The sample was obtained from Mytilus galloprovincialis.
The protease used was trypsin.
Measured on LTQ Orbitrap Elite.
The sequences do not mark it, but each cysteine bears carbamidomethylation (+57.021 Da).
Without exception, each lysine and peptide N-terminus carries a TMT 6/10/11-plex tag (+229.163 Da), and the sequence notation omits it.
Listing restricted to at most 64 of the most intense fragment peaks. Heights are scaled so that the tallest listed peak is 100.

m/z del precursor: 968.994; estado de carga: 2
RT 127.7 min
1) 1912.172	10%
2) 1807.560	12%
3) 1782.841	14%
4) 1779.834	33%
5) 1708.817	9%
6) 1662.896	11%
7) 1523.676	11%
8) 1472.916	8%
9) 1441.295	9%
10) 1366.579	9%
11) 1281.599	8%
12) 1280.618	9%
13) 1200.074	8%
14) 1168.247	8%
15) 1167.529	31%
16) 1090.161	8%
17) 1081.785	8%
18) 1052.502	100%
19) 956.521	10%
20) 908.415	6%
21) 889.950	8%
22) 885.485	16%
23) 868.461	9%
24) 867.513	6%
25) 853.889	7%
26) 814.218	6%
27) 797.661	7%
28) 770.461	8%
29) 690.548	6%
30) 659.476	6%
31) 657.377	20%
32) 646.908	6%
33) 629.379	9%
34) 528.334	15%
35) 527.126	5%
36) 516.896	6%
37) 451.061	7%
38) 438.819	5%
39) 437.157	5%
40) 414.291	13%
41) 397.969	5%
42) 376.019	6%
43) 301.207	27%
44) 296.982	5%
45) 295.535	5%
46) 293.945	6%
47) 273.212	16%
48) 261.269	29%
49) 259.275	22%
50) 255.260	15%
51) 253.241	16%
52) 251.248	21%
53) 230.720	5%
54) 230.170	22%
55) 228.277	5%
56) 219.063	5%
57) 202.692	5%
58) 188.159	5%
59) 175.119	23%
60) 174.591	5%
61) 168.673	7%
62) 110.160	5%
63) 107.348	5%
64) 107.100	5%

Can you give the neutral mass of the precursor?
1935.973 Da, obtained as 2 × (m/z − 1.00728).

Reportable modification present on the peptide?
Yes, record deamidation on N6.

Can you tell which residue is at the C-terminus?
The residue is arginine (R).

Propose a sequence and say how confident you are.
{"AINELN[Deamidated]AQYATEVDR": 0.99}

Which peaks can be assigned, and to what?
1052.502 y9; 1167.529 y10; 301.207 b1; 175.119 y1; 230.170 cleaved tag; 657.377 b4; 273.212 a1; 885.485 b6; 528.334 b3; 414.291 b2; 956.521 b7; 868.461 b6-NH3; 629.379 a4; 1280.618 y11; 770.461 b5

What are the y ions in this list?
y1, y9, y10 and y11.

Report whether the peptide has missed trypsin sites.
Missed sites: 0.